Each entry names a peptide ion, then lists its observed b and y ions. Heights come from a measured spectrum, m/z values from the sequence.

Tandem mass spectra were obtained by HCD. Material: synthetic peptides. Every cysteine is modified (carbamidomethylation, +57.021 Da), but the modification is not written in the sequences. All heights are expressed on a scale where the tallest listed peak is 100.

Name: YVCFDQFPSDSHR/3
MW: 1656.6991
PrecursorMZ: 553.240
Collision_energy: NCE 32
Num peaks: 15
175.12 11 y1
263.14 10 b2
312.18 3 y2
349.66 32 y6^2+
399.21 20 y3
514.24 8 y4
570.24 3 b4
601.27 23 y5
618.28 1 y10^2+
685.27 6 b5
698.32 100 y6
813.32 4 b6
845.39 12 y7
973.45 3 y8
1088.48 5 y9

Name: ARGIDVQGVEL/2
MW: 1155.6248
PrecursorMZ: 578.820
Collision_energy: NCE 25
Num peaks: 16
132.10 9 y1
261.14 29 y2
360.21 2 y3
370.71 4 b7^2+
398.25 4 b4
399.22 34 b8^2+
417.23 5 y4
448.75 29 b9^2+
513.28 34 b5
545.29 5 y5
612.35 15 b6
644.36 1 y6
740.40 40 b7
797.43 56 b8
896.49 100 b9
1025.54 21 b10

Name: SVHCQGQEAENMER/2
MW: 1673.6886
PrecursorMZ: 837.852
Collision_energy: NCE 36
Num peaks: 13
175.12 34 y1
304.16 9 y2
324.17 79 b3
484.20 12 b4
549.24 16 y4
612.26 9 b5
744.80 63 y12^2+
749.32 46 y6
878.37 38 y7
1006.43 11 y8
1063.45 100 y9
1191.51 48 y10
1351.54 89 y11

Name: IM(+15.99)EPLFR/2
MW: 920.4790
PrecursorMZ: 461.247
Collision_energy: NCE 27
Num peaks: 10
175.12 8 y1
261.13 40 b2
266.67 4 y4^2+
322.19 5 y2
390.17 14 b3
404.70 18 y6^2+
435.27 3 y3
532.32 98 y4
661.37 100 y5
808.40 39 y6

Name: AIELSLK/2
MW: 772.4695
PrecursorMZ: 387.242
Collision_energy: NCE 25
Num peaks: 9
147.11 4 y1
185.13 21 b2
260.20 5 y2
314.17 2 b3
347.23 10 y3
351.72 5 y6^2+
460.31 15 y4
589.36 100 y5
702.44 7 y6

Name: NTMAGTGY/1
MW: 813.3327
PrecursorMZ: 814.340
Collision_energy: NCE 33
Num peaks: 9
182.08 14 y1
216.10 100 b2
239.10 29 y2
340.15 18 y3
347.14 49 b3
397.17 8 y4
418.18 23 b4
468.21 14 y5
475.20 7 b5

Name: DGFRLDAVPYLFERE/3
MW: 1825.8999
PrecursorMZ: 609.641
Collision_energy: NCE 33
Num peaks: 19
148.06 1 y1
290.64 1 y4^2+
304.16 8 y2
352.67 3 b6^2+
388.19 6 b7^2+
433.20 12 y3
437.72 1 b8^2+
476.23 3 b4
477.24 66 y7^2+
486.25 4 b9^2+
580.27 59 y4
589.31 6 b5
693.36 80 y5
704.34 41 b6
775.37 100 b7
856.42 53 y6
874.44 88 b8
953.47 90 y7
1134.56 7 b10

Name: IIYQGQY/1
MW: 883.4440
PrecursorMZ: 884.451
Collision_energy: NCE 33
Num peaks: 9
182.08 4 y1
227.18 100 b2
310.14 14 y2
367.16 11 y3
390.24 20 b3
495.22 10 y4
518.30 6 b4
575.32 9 b5
658.28 8 y5

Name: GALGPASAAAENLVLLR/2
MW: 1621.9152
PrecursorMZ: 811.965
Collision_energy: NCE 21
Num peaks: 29
175.12 20 y1
242.15 7 b3
288.20 7 y2
299.17 16 b4
401.29 27 y3
467.26 19 b6
500.36 14 y4
554.29 22 b7
613.44 7 y5
625.33 28 b8
662.88 97 y13^2+
691.39 100 y14^2+
696.37 17 b9
727.48 8 y6
747.94 74 y15^2+
767.40 13 b10
856.53 27 y7
927.56 45 y8
998.60 58 y9
1010.49 5 b12
1069.64 41 y10
1123.57 9 b13
1156.67 38 y11
1222.64 17 b14
1227.71 5 y12
1324.76 25 y13
1335.73 7 b15
1381.78 11 y14
1448.81 10 b16

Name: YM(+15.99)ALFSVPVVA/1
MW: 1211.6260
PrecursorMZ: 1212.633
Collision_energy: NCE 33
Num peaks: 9
189.12 6 y2
311.11 45 b2
382.14 100 b3
385.24 36 y4
484.31 5 y5
495.23 39 b4
642.30 14 b5
729.33 8 b6
828.40 6 b7

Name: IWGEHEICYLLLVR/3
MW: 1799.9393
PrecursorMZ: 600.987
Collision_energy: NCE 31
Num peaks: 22
175.12 37 y1
274.19 22 y2
300.17 22 b2
376.67 7 b6^2+
387.27 49 y3
500.36 100 y4
513.23 10 b8^2+
613.44 56 y5
623.29 9 b5
658.36 61 y10^2+
722.88 9 y11^2+
751.40 65 y12^2+
776.50 46 y6
844.43 89 y13^2+
865.42 18 b7
936.53 64 y7
1025.45 23 b8
1049.62 43 y8
1178.66 33 y9
1188.51 16 b9
1301.60 8 b10
1315.72 7 y10

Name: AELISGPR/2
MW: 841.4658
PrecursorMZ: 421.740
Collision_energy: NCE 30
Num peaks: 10
175.12 3 y1
201.09 70 b2
265.16 1 y5^2+
272.17 2 y2
314.17 25 b3
329.19 15 y3
416.23 100 y4
529.31 67 y5
642.39 85 y6
771.44 4 y7

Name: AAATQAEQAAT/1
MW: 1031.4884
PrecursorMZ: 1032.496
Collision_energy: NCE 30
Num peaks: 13
120.07 2 y1
143.08 18 b2
191.10 4 y2
214.12 39 b3
315.17 50 b4
390.20 13 y4
443.22 100 b5
514.26 93 b6
519.24 6 y5
643.30 63 b7
771.36 81 b8
842.40 88 b9
913.44 14 b10

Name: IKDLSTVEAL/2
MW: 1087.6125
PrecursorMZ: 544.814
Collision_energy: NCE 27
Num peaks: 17
132.10 81 y1
203.14 98 y2
242.19 11 b2
332.18 16 y3
357.21 16 b3
379.23 9 b7^2+
431.25 6 y4
443.75 45 b8^2+
470.30 16 b4
479.27 24 b9^2+
557.33 14 b5
619.33 4 y6
658.38 21 b6
757.45 49 b7
886.49 100 b8
957.53 72 b9
975.54 8 y9